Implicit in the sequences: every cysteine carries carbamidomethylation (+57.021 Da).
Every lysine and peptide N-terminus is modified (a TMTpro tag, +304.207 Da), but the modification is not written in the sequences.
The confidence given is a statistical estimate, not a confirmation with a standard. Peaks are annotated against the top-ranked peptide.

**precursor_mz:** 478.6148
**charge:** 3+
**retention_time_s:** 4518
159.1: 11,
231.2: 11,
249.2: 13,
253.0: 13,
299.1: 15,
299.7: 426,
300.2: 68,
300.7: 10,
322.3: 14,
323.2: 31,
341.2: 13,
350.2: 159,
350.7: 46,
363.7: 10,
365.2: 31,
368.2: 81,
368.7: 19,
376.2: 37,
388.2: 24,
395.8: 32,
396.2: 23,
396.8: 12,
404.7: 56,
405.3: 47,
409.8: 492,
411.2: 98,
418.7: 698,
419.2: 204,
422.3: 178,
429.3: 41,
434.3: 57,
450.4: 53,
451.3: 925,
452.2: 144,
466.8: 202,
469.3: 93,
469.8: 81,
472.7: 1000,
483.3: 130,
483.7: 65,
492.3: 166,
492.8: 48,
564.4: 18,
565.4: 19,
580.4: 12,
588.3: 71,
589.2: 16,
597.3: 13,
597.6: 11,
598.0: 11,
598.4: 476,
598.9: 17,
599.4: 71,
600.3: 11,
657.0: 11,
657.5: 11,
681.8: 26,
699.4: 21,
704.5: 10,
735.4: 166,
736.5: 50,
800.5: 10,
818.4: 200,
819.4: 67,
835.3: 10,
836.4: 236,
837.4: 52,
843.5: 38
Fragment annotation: y2^2 at 299.7, y3^2 at 350.2, b4^2 at 368.2, b1 at 376.2, b5-H2O^2 at 409.8, b5^2 at 418.7, y1-NH3 at 434.3, y1 at 451.3, y1 13C at 452.2, precursor-H2O^3 at 472.7, b6-H2O^2 at 483.3, b6^2 at 492.3, b3 at 588.3, b3 13C at 589.2, y2 at 598.4, y3 at 699.4, b4 at 735.4, b4 13C at 736.5, b5-H2O at 818.4, b5-H2O 13C at 819.4, b5 at 836.4, b5 13C at 837.4
Assignment: APDFTFK, 99%
PTMs: only the fixed ones
Chemical formula: C56[13C]14H106N10[15N]4O17
Precursor mass error: +1.0 ppm
Matched intensity: 75%
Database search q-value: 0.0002
From protein: non-specific serine/threonine protein kinase (KY5_4129c, A0A291QCC8)
Position in protein: 485-491
Organism: Streptomyces formicae
Order not fixed by the main ion series: P2-D3

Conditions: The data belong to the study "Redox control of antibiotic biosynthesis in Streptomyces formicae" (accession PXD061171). The analysed material came from Streptomyces formicae. Sample details: material: whole-cell biomass; medium: SFM agar; time: 5 days growth. Proteolysis was carried out with trypsin. Setup: Orbitrap Eclipse, CID. Expect fragment mass errors of up to 0.5 m/z.